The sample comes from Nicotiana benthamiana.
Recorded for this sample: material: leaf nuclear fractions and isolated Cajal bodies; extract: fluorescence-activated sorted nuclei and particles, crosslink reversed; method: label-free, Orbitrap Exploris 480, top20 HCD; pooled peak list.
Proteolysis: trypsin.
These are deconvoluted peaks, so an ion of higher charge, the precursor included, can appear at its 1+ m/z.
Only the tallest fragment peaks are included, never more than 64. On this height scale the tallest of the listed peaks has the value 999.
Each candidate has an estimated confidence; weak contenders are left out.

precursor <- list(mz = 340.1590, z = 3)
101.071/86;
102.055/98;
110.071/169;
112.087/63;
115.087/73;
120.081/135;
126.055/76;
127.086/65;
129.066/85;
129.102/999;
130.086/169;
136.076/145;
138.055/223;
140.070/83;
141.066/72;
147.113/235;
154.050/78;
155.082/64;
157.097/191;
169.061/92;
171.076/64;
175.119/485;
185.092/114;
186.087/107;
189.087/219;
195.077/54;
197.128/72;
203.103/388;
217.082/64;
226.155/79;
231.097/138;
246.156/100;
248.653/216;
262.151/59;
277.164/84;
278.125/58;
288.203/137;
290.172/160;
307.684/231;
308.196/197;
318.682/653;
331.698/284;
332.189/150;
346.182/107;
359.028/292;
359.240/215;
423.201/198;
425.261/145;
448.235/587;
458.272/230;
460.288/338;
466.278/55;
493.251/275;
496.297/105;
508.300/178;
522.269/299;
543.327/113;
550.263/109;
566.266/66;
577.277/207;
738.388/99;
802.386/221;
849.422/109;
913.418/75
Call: SETEM[+15.9949]HLR (90%)
Precursor mass error: +0.2 ppm; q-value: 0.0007; Measured neutral mass: 1017.455 Da; Order taken from the database: S1-E2, T3-M5
What each peak is: y1+ at 175.119, y6+ at 802.386, a2+ at 189.087, y4-CH4SO+ at 508.300, H immonium at 110.071, y3+ at 425.261, y2+ at 288.203, y6-CH4SO+ at 738.388, E immonium at 102.055, y7-H2O+ at 913.418, b2+ at 217.082, R-NH3 immonium at 112.087